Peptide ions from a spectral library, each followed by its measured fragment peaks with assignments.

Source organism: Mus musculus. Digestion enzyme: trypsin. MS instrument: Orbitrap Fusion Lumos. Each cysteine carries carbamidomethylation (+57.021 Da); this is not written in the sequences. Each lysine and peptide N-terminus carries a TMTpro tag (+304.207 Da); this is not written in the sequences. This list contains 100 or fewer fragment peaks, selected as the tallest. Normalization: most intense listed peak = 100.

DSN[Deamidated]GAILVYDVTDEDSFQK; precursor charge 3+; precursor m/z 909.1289
110.071:14.8%
115.086:4.7%
119.049:3.9%
120.080:16.3% = immonium F
136.075:26.5% = immonium Y
147.895:3.6%
155.081:8.0%
157.133:3.9%
158.592:4.0%
159.091:3.7%
167.118:4.4%
169.097:6.3%
171.077:3.7%
174.076:3.9%
175.118:24.3%
175.156:3.8%
181.578:9.7%
183.149:4.3%
185.091:9.2%
185.165:4.9%
188.637:3.8%
194.593:3.6%
213.086:17.4%
215.102:4.5%
217.081:5.0%
218.527:4.1%
224.691:4.1%
226.118:4.8%
230.170:39.5%
232.176:6.8%
235.144:4.3%
240.097:7.3%
240.717:3.9%
245.077:6.7%
248.193:6.3%
251.102:8.2%
270.107:7.0%
279.097:7.5%
296.123:25.2%
305.214:42.6% = intact tag
311.134:6.3%
312.153:5.4%
314.134:10.1%
323.224:25.8%
328.113:5.9%
329.145:5.3%
341.146:4.1%
388.287:19.2%
391.093:4.9%
392.243:5.9% = a(1)+
404.282:14.0%
406.262:16.0%
418.298:13.9%
420.241:17.5% = b(1)+
425.166:6.2%
434.256:72.5%
440.281:5.1%
451.319:68.6% = y(1)+
463.754:5.0%
468.277:7.3%
488.767:8.5%
491.250:5.8% = internal LVYD
548.371:8.3%
559.182:10.4%
562.351:5.9% = y(2)-NH3+
571.237:5.4%
577.667:4.8%
579.378:14.4% = y(2)+
602.346:19.9%
615.346:4.9%
622.300:11.5% = b(3)+
641.803:5.3%
659.873:4.9%
679.320:22.5% = b(4)+
705.409:5.3%
706.366:9.6%
722.362:13.7% = a(5)+
726.447:9.0% = y(3)+
728.428:4.7%
750.357:100.0% = b(5)+
762.378:11.6%
797.301:5.2%
806.274:4.8%
813.478:7.5% = y(4)+
835.445:13.0% = a(6)+
863.441:89.7% = b(6)+
877.402:14.6%
877.460:7.4%
928.503:6.1% = y(5)+
951.533:5.6%
976.525:40.4% = b(7)+
992.428:92.2%
1075.592:5.6% = b(8)+
1204.504:10.7%
1353.682:6.4% = b(10)+
1383.673:5.3%
1434.593:7.1%
1659.778:5.6%
1661.805:48.4%
1699.637:4.7%
Estimated confidence: firm